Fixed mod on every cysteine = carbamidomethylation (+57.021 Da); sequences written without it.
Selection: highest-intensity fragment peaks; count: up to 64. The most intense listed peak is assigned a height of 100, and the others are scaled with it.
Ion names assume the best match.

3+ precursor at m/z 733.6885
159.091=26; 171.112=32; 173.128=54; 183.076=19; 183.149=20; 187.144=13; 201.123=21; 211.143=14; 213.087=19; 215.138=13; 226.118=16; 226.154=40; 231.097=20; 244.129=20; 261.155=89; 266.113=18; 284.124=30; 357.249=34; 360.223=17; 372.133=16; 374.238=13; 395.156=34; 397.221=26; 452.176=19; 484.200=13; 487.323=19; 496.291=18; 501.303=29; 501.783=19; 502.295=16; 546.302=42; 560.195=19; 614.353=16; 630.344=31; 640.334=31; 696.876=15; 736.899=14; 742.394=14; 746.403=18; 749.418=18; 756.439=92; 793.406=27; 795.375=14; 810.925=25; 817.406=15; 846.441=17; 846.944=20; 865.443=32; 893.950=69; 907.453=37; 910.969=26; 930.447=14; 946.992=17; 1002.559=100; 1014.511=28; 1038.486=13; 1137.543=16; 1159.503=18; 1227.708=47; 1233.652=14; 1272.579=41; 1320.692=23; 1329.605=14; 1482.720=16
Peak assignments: 261.155: y2+, 374.238: y3+, 487.323: y4+, 749.418: y6+, 1002.559: y9+, 501.783: y9++, 1227.708: y11+, 614.353: y11++, 736.899: y13++, 865.443: y15++, 893.950: y16++, 183.076: b2+, 284.124: b3+, 244.129: y2-NH3+, 266.113: b3-H2O+, 395.156: b4-H2O+, 452.176: b5-H2O+, 372.133: int(PCN)
What it could be:
1) [Gln->pyro-Glu]-QATEGPCNMPKPGVFDLINK, probability 99%
PTMs: cyclisation to pyroglutamate on the N-terminus; Error: -2.9 ppm; Precursor neutral mass: 2198.044 Da; Order taken from the database: Q1-A2, P6-C7, N8-M9, P10-K11, P12-V14, F15-D16, N19-K20
Probably co-isolated: AVDDLNLHSYSNLPIWVNK/3 at m/z 733.38, with 171.112: b2+, 360.223: y3+, 546.302: y4+, 756.439: y6+, 1233.652: y10+, 1320.692: y11+, 1329.605: b12+

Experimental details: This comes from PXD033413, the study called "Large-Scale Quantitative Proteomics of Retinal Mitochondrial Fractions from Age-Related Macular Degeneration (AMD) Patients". Organism: Homo sapiens. Sample conditions: material: retinal pigment epithelium, organelle-enriched fraction; clinical group: early AMD (Minnesota Grading System stage 2). Protein cleavage by trypsin. Recorded on Orbitrap Fusion Lumos.